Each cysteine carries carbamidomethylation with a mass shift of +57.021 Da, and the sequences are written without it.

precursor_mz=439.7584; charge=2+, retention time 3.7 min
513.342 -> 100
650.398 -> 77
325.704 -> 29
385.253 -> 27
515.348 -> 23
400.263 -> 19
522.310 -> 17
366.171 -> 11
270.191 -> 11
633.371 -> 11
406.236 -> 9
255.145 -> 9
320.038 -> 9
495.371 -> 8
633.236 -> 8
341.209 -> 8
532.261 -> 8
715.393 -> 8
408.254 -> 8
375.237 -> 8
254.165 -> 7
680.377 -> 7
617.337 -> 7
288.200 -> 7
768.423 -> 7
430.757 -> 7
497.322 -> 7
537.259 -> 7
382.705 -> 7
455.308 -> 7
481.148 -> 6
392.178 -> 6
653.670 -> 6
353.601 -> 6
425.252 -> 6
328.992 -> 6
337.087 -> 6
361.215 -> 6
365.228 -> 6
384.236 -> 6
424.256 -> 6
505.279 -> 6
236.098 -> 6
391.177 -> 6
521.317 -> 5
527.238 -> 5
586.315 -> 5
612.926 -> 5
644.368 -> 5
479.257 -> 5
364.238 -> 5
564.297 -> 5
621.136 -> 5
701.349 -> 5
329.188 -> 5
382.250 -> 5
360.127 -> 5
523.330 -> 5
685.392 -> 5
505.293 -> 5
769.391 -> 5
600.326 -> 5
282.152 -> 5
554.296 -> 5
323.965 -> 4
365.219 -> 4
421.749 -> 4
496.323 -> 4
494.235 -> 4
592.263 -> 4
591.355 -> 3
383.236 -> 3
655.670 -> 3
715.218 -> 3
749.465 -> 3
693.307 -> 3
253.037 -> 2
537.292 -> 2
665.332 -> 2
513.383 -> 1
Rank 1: EVHIRPK, good
Calculated mass: 877.5134 Da
Precursor error: -12.7 ppm
Explained intensity: 40%
Bond coverage: 4 of 6
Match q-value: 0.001
Neutral mass: 877.502 Da
Termini: one end was not made by the enzyme
Order taken from the database: R5-K7
Assignments: {"y5 2+": 325.704, "b3": 366.171, "y6 2+": 375.237, "y3-H2O": 382.250, "y3-NH3": 383.236, "y3": 400.263, "precursor-H2O 2+": 430.757, "b4": 479.257, "y4": 513.342, "b5-H2O": 617.337, "y5-NH3": 633.371, "y5": 650.398, "y6": 749.465}

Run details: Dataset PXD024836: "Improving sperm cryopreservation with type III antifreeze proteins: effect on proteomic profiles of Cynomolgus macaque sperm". Sample conditions: organism: Macaca fascicularis; material: sperm. Proteins were cut into peptides with trypsin. The instrument in this experiment was timsTOF Pro.